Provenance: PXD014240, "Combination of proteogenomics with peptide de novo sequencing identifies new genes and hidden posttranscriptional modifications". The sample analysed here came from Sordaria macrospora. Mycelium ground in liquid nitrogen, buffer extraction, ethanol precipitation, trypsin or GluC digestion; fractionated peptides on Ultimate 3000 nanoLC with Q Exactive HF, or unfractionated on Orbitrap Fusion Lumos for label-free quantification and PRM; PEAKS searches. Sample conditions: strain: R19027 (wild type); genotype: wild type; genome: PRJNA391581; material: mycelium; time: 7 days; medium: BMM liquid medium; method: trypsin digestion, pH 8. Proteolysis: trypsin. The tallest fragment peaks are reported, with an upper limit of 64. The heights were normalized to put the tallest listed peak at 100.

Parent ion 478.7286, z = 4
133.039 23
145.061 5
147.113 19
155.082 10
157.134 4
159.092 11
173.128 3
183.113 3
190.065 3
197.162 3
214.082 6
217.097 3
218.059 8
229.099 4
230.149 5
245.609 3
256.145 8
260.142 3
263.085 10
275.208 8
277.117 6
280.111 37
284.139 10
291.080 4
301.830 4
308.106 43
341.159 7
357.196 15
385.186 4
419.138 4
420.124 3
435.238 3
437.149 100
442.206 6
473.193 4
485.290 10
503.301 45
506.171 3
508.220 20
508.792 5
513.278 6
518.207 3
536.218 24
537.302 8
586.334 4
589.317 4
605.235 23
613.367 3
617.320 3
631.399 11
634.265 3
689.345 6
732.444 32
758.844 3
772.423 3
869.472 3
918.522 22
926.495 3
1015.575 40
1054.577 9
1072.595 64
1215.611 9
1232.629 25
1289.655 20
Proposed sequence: C(+57.02)FEVSGC(+57.02)GPWTKPMKK
Confidence: firm, 99%
Also possible: none in contention
Mods: carbamidomethylation on C1 and carbamidomethylation on C7
Elemental formula: C84H130N22O23S3
Precursor error: +0.6 ppm
Bond coverage: 13 of 15
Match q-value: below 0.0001
From protein: Calcium-binding protein cnx1 (SMACR_04852, A0A8S8ZU24)
Taxon: Sordaria macrospora
Order not fixed by the main ion series: C1-F2, P13-M14
Fragment ions: y1 at 147.113; y2 at 275.208; y4 at 503.301; y5 at 631.399; y6 at 732.444; y7 at 918.522; y8 at 1015.575; y9 at 1072.595; y10 at 1232.629; y11 at 1289.655; b2 at 308.106; b3 at 437.149; b4 at 536.218; y4-H2O at 485.290; y9-H2O at 1054.577; y10-NH3 at 1215.611; b3-H2O at 419.138; b4-H2O at 518.207; b5-H2O at 605.235; a2 at 280.111; a4 at 508.220; int(SG) at 145.061; int(GP) at 155.082; int(GC(+57.02)-CO) at 190.065; int(GC(+57.02)) at 218.059; int(PM) at 229.099; int(TK) at 230.149; int(PW-CO) at 256.145; int(MK) at 260.142; int(FE) at 277.117; int(PW) at 284.139; int(GPW) at 341.159; int(KPM) at 357.196; int(PWT) at 385.186; int(GPWT) at 442.206; Imm-W at 159.092